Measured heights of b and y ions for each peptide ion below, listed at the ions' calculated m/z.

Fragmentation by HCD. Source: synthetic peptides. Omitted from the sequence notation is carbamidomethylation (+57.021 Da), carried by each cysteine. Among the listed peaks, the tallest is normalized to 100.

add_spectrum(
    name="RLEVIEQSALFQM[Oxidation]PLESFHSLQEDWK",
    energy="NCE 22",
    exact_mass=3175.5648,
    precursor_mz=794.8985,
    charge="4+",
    peakList=[(147.113,12.6,"y1+"),(306.197,4.4,"b5++"),(333.192,30.0,"y2+"),(370.719,11.0,"b6++"),(434.748,13.5,"b7++"),(478.264,34.3,"b8++"),(498.303,20.4,"b4+"),(513.783,24.8,"b9++"),(570.325,26.7,"b10++"),(588.275,6.3,"y14+++"),(611.388,40.4,"b5+"),(630.961,15.8,"y15+++"),(679.984,30.1,"y16+++"),(703.323,10.3,"y11++"),(707.888,8.4,"b12++"),(717.679,16.0,"y17+++"),(740.430,39.9,"b6+"),(770.368,8.4,"y19+++"),(781.406,35.8,"b13++"),(808.391,100.0,"y13++"),(818.404,10.4,"y6+"),(868.489,23.4,"b7+"),(881.909,57.0,"y14++"),(886.474,12.6,"b15++"),(905.436,17.4,"y7+"),(945.938,54.9,"y15++"),(955.521,16.7,"b8+"),(994.512,10.3,"b17++"),(1019.472,98.7,"y16++"),(1026.558,71.7,"b9+"),(1076.014,50.8,"y17++"),(1111.533,17.9,"y18++"),(1139.642,44.2,"b10+"),(1155.049,16.1,"y19++")]
)

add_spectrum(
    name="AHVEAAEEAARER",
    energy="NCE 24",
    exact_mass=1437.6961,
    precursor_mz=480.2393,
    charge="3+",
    peakList=[(175.119,1.3,"y1+"),(209.103,29.8,"b2+"),(301.672,2.2,"y5++"),(304.162,0.1,"y2+"),(308.172,8.4,"b3+"),(366.193,2.9,"y6++"),(419.190,0.1,"b8++"),(430.715,0.5,"y7++"),(437.214,1.5,"b4+"),(466.233,2.5,"y8++"),(501.752,8.2,"y9++"),(508.251,0.8,"b5+"),(566.273,35.6,"y10++"),(568.278,0.2,"b11++"),(579.289,0.6,"b6+"),(602.337,0.3,"y5+"),(615.807,100.0,"y11++"),(632.799,1.4,"b12++"),(684.337,1.1,"y12++"),(708.331,1.2,"b7+"),(731.379,0.1,"y6+"),(837.374,0.7,"b8+")]
)

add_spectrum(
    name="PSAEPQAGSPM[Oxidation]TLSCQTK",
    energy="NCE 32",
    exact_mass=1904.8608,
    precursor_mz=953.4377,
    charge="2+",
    peakList=[(147.113,5.4,"y1+"),(185.092,26.9,"b2+"),(248.160,13.1,"y2+"),(256.129,45.3,"b3+"),(385.172,100.0,"b4+"),(482.225,10.0,"b5+"),(536.250,18.2,"y4+"),(541.254,4.7,"y9++"),(610.283,9.4,"b6+"),(623.282,41.2,"y5+"),(681.320,16.6,"b7+"),(736.366,12.0,"y6+"),(738.342,5.0,"b8+"),(761.355,68.5,"y14++"),(825.374,15.5,"b9+"),(837.413,14.0,"y7+"),(1081.502,51.6,"y9+"),(1168.534,11.0,"y10+"),(1225.555,36.1,"y11+"),(1296.592,27.7,"y12+"),(1521.704,52.8,"y14+")]
)

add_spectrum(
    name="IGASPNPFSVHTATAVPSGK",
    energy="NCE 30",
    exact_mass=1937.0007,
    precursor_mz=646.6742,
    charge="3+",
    peakList=[(147.113,14.0,"y1+"),(171.113,7.9,"b2+"),(204.134,8.1,"y2+"),(242.150,4.6,"b3+"),(291.166,3.4,"y3+"),(329.182,17.3,"b4+"),(388.219,93.0,"y4+"),(484.762,3.7,"y10++"),(487.287,8.2,"y5+"),(558.325,4.1,"y6+"),(577.812,2.8,"y12++"),(637.330,7.0,"b7+"),(651.346,8.0,"y13++"),(659.372,6.7,"y7+"),(699.872,79.2,"y14++"),(730.409,8.6,"y8+"),(756.894,11.6,"y15++"),(805.420,100.0,"y16++"),(831.457,12.1,"y9+"),(968.516,16.9,"y10+"),(1067.584,5.6,"y11+"),(1154.616,8.9,"y12+"),(1301.685,3.5,"y13+"),(1398.738,11.5,"y14+")]
)

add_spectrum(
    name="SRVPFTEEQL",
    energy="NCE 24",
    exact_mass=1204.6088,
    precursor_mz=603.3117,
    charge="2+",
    peakList=[(132.102,16.0,"y1+"),(244.140,15.3,"b2+"),(260.160,33.5,"y2+"),(343.209,54.1,"b3+"),(344.692,2.3,"b6++"),(389.203,10.9,"y3+"),(409.214,18.0,"b7++"),(440.262,3.8,"b4+"),(473.735,68.4,"b8++"),(518.246,4.8,"y4+"),(537.764,64.6,"b9++"),(587.330,54.7,"b5+"),(619.293,9.6,"y5+"),(688.378,51.6,"b6+"),(766.362,1.2,"y6+"),(817.420,100.0,"b7+"),(863.415,23.1,"y7+"),(946.463,96.0,"b8+"),(962.483,7.0,"y8+"),(1074.521,33.5,"b9+")]
)

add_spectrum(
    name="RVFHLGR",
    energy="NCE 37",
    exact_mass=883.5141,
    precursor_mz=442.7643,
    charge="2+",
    peakList=[(175.119,100.0,"y1+"),(232.140,15.3,"y2+"),(241.645,14.0,"y4++"),(256.177,6.1,"b2+"),(270.656,33.3,"b4++"),(315.180,3.2,"y5++"),(345.224,23.4,"y3+"),(355.708,9.4,"b6++"),(364.714,7.1,"y6++"),(403.245,30.0,"b3+"),(482.283,29.4,"y4+"),(540.304,78.2,"b4+"),(629.352,71.2,"y5+"),(653.388,8.3,"b5+"),(710.410,33.7,"b6+"),(728.420,61.9,"y6+")]
)

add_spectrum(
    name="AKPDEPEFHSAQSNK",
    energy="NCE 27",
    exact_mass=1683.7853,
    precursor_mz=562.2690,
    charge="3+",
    peakList=[(147.113,0.9,"y1+"),(200.139,14.4,"b2+"),(261.156,0.8,"y2+"),(348.188,1.4,"y3+"),(386.191,1.2,"y7++"),(459.725,2.5,"y8++"),(476.246,0.9,"y4+"),(526.246,0.4,"b9++"),(541.262,0.5,"b5+"),(547.283,1.5,"y5+"),(572.773,7.8,"y10++"),(634.315,4.5,"y6+"),(637.294,8.9,"y11++"),(669.310,0.2,"b12++"),(694.807,4.5,"y12++"),(712.826,0.2,"b13++"),(743.334,100.0,"y13++"),(767.357,1.3,"b7+"),(769.847,0.5,"b14++"),(771.374,3.0,"y7+"),(914.425,0.5,"b8+"),(918.443,1.4,"y8+"),(1047.485,0.6,"y9+"),(1144.538,5.6,"y10+"),(1273.581,0.5,"y11+"),(1388.608,0.4,"y12+")]
)

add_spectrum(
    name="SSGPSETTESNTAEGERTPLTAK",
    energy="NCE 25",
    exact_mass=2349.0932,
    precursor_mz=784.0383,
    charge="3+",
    peakList=[(147.113,2.8,"y1+"),(175.071,5.0,"b2+"),(218.150,2.1,"y2+"),(329.146,4.6,"b4+"),(486.777,3.0,"y9++"),(529.334,2.1,"y5+"),(545.220,10.2,"b6+"),(637.341,2.8,"y12++"),(646.268,4.2,"b7+"),(694.362,5.8,"y13++"),(737.878,21.4,"y14++"),(802.400,20.6,"y15++"),(852.924,50.4,"y16++"),(903.447,100.0,"y17++"),(967.969,30.6,"y18++"),(1011.485,22.3,"y19++"),(1060.011,13.5,"y20++"),(1088.522,16.8,"y21++")]
)

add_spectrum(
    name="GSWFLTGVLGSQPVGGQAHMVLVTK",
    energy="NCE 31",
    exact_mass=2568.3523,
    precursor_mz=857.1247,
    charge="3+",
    peakList=[(147.113,16.9,"y1+"),(248.160,42.0,"y2+"),(331.140,45.6,"b3+"),(347.229,22.4,"y3+"),(414.244,4.7,"y7++"),(460.313,21.2,"y4+"),(478.208,27.4,"b4+"),(542.303,7.1,"y10++"),(559.381,11.4,"y5+"),(570.813,12.4,"y11++"),(591.293,11.5,"b5+"),(620.348,4.7,"y12++"),(668.874,93.3,"y13++"),(690.422,6.7,"y6+"),(692.340,11.9,"b6+"),(732.903,6.8,"y14++"),(749.362,6.5,"b7+"),(776.419,11.5,"y15++"),(804.930,56.6,"y16++"),(827.481,12.5,"y7+"),(848.430,24.6,"b8+"),(861.472,55.4,"y17++"),(898.518,7.1,"y8+"),(911.006,13.5,"y18++"),(939.517,39.5,"y19++"),(961.514,5.6,"b9+"),(990.041,34.1,"y20++"),(1046.583,19.5,"y21++"),(1083.598,9.1,"y10+"),(1120.117,6.9,"y22++"),(1140.619,39.8,"y11+"),(1239.688,9.9,"y12+"),(1336.741,100.0,"y13+"),(1608.853,8.7,"y16+")]
)

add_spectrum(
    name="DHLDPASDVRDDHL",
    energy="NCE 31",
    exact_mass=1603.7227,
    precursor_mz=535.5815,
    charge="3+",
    peakList=[(132.102,5.3,"y1+"),(253.093,100.0,"b2+"),(269.161,7.5,"y2+"),(289.632,0.8,"b5++"),(325.151,0.6,"b6++"),(328.162,0.3,"y5++"),(366.177,28.2,"b3+"),(377.696,77.1,"y6++"),(384.188,5.9,"y3+"),(435.209,1.7,"y7++"),(478.725,3.3,"y8++"),(481.204,34.5,"b4+"),(499.215,1.6,"y4+"),(514.244,3.5,"y9++"),(553.765,14.6,"b10++"),(562.770,87.0,"y10++"),(578.257,2.5,"b5+"),(611.278,11.1,"b11++"),(620.284,25.8,"y11++"),(649.294,2.4,"b6+"),(655.316,1.9,"y5+"),(668.792,15.2,"b12++"),(676.826,16.2,"y12++"),(736.326,3.0,"b7+"),(737.321,5.3,"b13++"),(754.384,6.4,"y6+"),(851.353,9.8,"b8+"),(869.411,3.1,"y7+"),(950.421,0.2,"b9+"),(956.443,8.2,"y8+"),(1027.480,4.6,"y9+"),(1106.522,0.3,"b10+"),(1124.533,3.2,"y10+"),(1221.549,0.7,"b11+"),(1239.560,0.3,"y11+"),(1336.576,0.5,"b12+")]
)

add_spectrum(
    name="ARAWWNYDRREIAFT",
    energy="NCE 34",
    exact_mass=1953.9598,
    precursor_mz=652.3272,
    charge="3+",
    peakList=[(120.066,62.2,"y1+"),(228.146,14.5,"b2+"),(267.134,25.0,"y2+"),(446.754,100.0,"y7++"),(485.262,33.4,"b4+"),(735.860,25.5,"y11++"),(785.384,16.0,"b6+"),(828.900,24.5,"y12++"),(864.418,45.3,"y13++"),(1063.474,60.2,"b8+")]
)